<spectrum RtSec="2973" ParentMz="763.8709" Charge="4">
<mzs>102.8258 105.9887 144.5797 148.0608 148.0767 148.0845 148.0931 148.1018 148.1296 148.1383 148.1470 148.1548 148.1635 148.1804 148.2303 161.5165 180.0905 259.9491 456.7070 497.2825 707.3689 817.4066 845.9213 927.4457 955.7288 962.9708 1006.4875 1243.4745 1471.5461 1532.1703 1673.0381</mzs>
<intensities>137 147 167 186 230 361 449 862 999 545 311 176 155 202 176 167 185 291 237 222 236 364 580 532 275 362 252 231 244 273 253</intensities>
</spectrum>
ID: KHEALM[Oxidation]SDLSAYGSSIQALREQAQSC[Carbamidomethyl]R
Posterior probability: 60%
Neutral mass: 3051.454 Da
Peak labels:
817.41  y14²⁺
845.92  y15²⁺
927.45  y16²⁺
962.97  y17²⁺
1006.49  y18²⁺

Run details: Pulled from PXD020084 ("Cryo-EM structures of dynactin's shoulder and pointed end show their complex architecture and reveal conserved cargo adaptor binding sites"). Taxon: Homo sapiens. Experimental condition: run type: fraction series; material: purified dynactin complex from brain; treatment: BS3 crosslinking; dose: 1.5 mM BS3; time: 2 hours crosslinking at 4 °C; extract: strong cation exchange crosslink enrichment; fraction: SCX fractions 24-27. The digestion used trypsin. Data acquired on Orbitrap Fusion Lumos.